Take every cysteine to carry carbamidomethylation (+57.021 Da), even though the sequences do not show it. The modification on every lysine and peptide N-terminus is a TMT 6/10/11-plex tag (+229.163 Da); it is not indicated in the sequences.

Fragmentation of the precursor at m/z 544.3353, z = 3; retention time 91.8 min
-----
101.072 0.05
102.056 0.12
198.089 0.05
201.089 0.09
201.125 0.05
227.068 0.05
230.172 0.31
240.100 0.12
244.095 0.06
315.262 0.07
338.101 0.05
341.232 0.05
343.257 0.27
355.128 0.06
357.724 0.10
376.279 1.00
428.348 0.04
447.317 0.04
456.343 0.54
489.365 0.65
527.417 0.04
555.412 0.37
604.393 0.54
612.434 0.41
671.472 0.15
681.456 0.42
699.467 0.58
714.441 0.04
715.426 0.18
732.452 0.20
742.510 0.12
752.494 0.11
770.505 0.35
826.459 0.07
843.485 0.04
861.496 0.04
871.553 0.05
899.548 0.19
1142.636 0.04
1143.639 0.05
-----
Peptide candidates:
1. LLVGSAEQDLK (confidence 99%)
PTMs: only the fixed ones
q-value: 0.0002
Species: Desulfitobacterium hafniense
Neutral mass: 1629.984 Da
Residues whose order the peaks leave open: none
Explained peaks:
-----
101.072 0.05 [imm(Q)]
102.056 0.12 [imm(E)]
198.089 0.05 [?]
201.089 0.09 [internal-AE]
201.125 0.05 [?]
227.068 0.05 [?]
230.172 0.31 [tag ion]
240.100 0.12 [?]
244.095 0.06 [internal-QD]
315.262 0.07 [a1]
338.101 0.05 [?]
341.232 0.05 [?]
343.257 0.27 [b1]
355.128 0.06 [?]
357.724 0.10 [y4-18^2]
376.279 1.00 [y1]
428.348 0.04 [a2]
447.317 0.04 [?]
456.343 0.54 [b2]
489.365 0.65 [y2]
527.417 0.04 [a3]
555.412 0.37 [b3]
604.393 0.54 [y3]
612.434 0.41 [b4]
671.472 0.15 [a5]
681.456 0.42 [b5-18]
699.467 0.58 [b5]
714.441 0.04 [y4-18]
715.426 0.18 [y4-17]
732.452 0.20 [y4]
742.510 0.12 [a6]
752.494 0.11 [b6-18]
770.505 0.35 [b6]
826.459 0.07 [?]
843.485 0.04 [y5-18]
861.496 0.04 [y5]
871.553 0.05 [a7]
899.548 0.19 [b7]
1142.636 0.04 [b9]
1143.639 0.05 [b9 isotope]
-----

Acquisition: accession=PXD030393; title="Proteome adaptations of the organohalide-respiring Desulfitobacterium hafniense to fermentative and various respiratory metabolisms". This sample is of Desulfitobacterium hafniense DCB-2 origin. Sample details: strain: DCB-2; material: cells; extract: OFF-Gel peptide fraction; fraction: 02. The peptides result from digestion with trypsin. Mass spectrometer: Orbitrap Fusion Lumos. Fragmentation method: HCD.